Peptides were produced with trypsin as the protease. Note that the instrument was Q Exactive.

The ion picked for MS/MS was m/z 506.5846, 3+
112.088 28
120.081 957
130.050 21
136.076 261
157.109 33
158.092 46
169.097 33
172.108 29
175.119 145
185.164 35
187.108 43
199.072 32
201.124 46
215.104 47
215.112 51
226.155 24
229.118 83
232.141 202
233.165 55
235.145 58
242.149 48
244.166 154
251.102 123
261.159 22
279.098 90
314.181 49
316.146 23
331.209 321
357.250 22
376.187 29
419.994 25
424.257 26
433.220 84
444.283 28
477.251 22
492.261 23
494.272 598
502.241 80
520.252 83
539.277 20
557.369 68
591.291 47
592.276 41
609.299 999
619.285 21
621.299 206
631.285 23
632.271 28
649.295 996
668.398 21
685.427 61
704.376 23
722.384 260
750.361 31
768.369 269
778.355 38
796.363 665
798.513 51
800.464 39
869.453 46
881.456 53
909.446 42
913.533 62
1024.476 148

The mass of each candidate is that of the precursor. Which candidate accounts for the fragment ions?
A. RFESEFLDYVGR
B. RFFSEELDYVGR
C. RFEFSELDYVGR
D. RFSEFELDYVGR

A

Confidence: near certain
Fragment annotation: {"Imm-R-NH3": 112.088, "Imm-F": 120.081, "Imm-Y": 136.076, "y1-H2O": 157.109, "y1-NH3": 158.092, "y1": 175.119, "int(LD-CO)": 201.124, "y2-NH3": 215.112, "int(LD)": 229.118, "y2": 232.141, "int(FL-CO)": 233.165, "int(DY-CO)": 251.102, "int(FL)": 261.159, "int(DY)": 279.098, "y3-NH3": 314.181, "b5-H2O++": 316.146, "y3": 331.209, "int(FLD)": 376.187, "b3": 433.220, "y4-NH3": 477.251, "a4": 492.261, "y4": 494.272, "b4-H2O": 502.241, "b4": 520.252, "y5-H2O": 591.291, "y5-NH3": 592.276, "y5": 609.299, "a5": 621.299, "b5-H2O": 631.285, "b5-NH3": 632.271, "b5": 649.295, "y6-H2O": 704.376, "y6": 722.384, "a6": 768.369, "b6-H2O": 778.355, "b6": 796.363, "y7": 869.453, "a7": 881.456, "b7": 909.446, "b8": 1024.476}